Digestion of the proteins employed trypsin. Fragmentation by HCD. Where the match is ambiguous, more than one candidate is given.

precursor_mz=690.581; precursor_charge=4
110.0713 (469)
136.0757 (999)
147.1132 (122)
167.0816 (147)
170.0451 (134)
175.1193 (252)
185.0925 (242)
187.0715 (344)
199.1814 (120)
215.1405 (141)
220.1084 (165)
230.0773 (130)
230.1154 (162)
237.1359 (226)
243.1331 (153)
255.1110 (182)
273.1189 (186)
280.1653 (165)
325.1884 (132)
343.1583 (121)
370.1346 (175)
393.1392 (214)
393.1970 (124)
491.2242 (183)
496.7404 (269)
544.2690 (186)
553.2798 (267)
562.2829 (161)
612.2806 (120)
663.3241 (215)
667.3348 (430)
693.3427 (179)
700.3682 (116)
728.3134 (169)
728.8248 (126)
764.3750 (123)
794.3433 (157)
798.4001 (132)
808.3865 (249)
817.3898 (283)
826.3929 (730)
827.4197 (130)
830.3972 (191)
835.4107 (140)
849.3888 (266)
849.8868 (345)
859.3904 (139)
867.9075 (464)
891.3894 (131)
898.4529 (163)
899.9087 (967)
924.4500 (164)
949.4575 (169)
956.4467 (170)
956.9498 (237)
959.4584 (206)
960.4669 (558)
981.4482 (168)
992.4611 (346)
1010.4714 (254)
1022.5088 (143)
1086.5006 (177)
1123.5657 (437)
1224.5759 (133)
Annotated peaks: 175.1193: y1 | 693.3427: y6 | 764.3750: y7 | 835.4107: y8 | 949.4575: y9 | 1086.5006: y10 | 612.2806: y11++ | 849.3888: y15++ | 899.9087: y16++ | 956.4467: y17++ | 230.1154: b2 | 817.3898: y8-H2O | 1022.5088: y10-CH4SO | 867.9075: y16-CH4SO++ | 891.3894: y16-NH3++ | 924.4500: y17-CH4SO++ | 325.1884: b3-H2O | 667.3348: b6-H2O | 830.3972: b7-H2O | 393.1392: int. NDY | 110.0713: imm. H | 136.0757: imm. Y | 849.8868: y15++ isotope | 956.9498: y17++ isotope
Match: QTIINDYITSQQMHHNAATAM(+15.99)AQR
Assignment confidence: highly likely, 90%
Other contenders: n/a
Chemical formula: C114H183N37O39S2
Monoisotopic mass: 2758.2915 Da
Bond coverage: 11 of 23
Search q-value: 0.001
Residues whose order the peaks leave open: Q1-T2, I3-Y7, S10-M13, T19-Q23